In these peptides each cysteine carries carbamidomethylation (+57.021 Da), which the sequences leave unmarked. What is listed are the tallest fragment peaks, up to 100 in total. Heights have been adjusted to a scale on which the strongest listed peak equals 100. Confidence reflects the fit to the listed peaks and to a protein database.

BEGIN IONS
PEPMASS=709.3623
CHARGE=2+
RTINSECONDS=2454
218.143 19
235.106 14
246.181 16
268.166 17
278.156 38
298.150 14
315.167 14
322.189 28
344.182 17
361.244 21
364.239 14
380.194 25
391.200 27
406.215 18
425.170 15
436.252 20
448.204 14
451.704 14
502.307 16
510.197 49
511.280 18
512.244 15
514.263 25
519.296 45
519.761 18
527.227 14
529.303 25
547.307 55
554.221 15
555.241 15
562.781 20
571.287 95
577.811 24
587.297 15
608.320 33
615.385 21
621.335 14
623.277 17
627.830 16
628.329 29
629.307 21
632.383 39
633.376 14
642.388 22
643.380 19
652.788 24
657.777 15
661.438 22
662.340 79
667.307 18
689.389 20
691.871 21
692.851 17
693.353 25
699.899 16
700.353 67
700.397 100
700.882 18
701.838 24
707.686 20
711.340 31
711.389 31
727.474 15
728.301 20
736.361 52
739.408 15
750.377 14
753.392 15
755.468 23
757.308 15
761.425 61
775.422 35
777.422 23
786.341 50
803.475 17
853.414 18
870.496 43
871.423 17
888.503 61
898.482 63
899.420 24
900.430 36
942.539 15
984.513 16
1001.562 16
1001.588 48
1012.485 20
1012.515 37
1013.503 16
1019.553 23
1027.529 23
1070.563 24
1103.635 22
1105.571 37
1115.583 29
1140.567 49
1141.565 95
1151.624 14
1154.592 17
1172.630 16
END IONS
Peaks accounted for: y2 +MK (278.16) | y3 +Q (406.22) | y4 +L (519.30) | y5 +L (632.38) | y6 +E (761.43) | y7 +H (898.48) | y8 +E (1027.53) | y8^2 (514.26) | y9 +N (1141.57) | y9^2 (571.29) | y10^2 +I (627.83) | b3 +YIN (391.20) | b6 +EHE (786.34) | b7 +L (899.42) | b8 +L (1012.52) | b9 +Q (1140.57) | y9-NH3^2 (562.78) | a8 (984.51) | prec-H2O^2 (700.35) | int(HEL) (380.19) | int(NEHE) (510.20)
Interpretation: YINEHELLQMK (confidence 99%)
Mods: none
Molecular formula: C63H100N16O19S
Calculated mass: 1416.7071 Da
Error: +2.1 ppm
Cleavages seen: 9 of 10

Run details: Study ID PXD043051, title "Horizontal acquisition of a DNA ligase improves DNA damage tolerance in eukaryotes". Sample: Adineta vaga. Recorded for this sample: material: whole animal soluble protein extract. The sample was digested using trypsin. MS used: timsTOF Pro.